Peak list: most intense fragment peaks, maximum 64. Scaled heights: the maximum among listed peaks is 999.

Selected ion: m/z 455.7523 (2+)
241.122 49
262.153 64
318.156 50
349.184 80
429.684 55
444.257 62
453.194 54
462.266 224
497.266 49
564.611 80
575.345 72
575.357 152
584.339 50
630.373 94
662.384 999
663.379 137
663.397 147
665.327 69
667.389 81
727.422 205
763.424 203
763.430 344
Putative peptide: FTSLLSSR (99%)
PTMs: none
Elemental formula: C40H67N11O13
Precursor mass error: -2.1 ppm
Intensity explained: 58%
Cleavages seen: 6 of 7
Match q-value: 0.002
Protein match: Uncharacterized protein (A0A6M4B796)
Order not shown by the fragments: S7-R8
What each peak is: 262.153 is y2, 349.184 is y3, 462.266 is y4, 575.357 is y5, 662.384 is y6, 763.430 is y7, 444.257 is y4-H2O

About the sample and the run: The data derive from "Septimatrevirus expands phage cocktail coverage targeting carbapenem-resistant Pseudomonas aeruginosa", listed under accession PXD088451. Digestion was done with trypsin. Spectra were acquired on timsTOF HT.